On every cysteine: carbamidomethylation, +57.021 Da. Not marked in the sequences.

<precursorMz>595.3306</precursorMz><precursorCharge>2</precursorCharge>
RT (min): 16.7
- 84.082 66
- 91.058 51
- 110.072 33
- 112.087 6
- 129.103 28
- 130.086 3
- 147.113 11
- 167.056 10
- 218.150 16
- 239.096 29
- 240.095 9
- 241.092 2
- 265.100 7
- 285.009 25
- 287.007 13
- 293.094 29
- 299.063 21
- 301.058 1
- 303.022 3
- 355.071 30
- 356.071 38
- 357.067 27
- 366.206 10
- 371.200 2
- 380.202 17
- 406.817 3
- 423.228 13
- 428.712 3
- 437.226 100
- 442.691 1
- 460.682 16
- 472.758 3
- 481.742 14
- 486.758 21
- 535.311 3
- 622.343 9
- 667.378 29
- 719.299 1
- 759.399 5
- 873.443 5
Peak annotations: y1 +K = 147.11, y2 +A = 218.15, b4 = 535.31, b5 +S = 622.34, b6 +H = 759.40, b6(2+) = 380.20, b7 +N = 873.44, b7(2+) = 437.23, b8(2+) +V = 486.76, y1-H2O = 129.10, y1-NH3 = 130.09, b6-H2O(2+) = 371.20, b7-NH3(2+) = 428.71, imm K-NH3 = 84.08, imm H = 110.07, imm R-NH3 = 112.09
Shortlist: {"RHQLSHNVAK": "very strong, 98%"}
Modified residues: none; Calculated monoisotopic mass: 1188.6476 Da; Precursor error: -0.8 ppm; Share of listed intensity explained: 46%; Measured neutral mass: 1188.647 Da

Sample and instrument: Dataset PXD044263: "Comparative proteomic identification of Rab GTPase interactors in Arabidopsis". The sample was prepared from Arabidopsis thaliana. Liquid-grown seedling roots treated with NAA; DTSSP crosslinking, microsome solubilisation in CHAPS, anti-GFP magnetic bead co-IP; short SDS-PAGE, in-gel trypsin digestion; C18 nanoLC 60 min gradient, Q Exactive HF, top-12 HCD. The peptides come from proteins digested with trypsin.